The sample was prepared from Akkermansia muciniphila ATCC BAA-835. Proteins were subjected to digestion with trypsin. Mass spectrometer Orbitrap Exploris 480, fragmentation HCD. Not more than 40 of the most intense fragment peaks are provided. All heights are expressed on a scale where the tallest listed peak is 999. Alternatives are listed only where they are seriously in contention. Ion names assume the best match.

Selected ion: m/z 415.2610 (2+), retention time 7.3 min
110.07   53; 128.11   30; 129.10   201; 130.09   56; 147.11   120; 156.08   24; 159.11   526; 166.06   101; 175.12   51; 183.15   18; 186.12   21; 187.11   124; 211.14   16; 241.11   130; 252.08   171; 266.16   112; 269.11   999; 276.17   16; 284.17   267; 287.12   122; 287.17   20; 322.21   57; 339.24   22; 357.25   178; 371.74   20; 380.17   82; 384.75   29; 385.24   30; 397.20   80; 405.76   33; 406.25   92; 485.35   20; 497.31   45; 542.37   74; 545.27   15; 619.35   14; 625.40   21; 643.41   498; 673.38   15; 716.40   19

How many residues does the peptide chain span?
It contains 8 residues.

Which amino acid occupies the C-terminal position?
Lysine (K).

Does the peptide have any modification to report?
No, there is none to report.

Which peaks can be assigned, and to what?
147.11 y1, 357.25 y3, 485.35 y4, 542.37 y5, 643.41 y6, 322.21 y6^2, 371.74 y7^2, 187.11 b2, 129.10 y1-H2O, 130.09 y1-NH3, 339.24 y3-H2O, 625.40 y6-H2O, 159.11 a2, 406.25 precursor-H2O^2, 287.17 int TGK

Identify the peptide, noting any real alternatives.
{"SVTGKPIK": "confident"}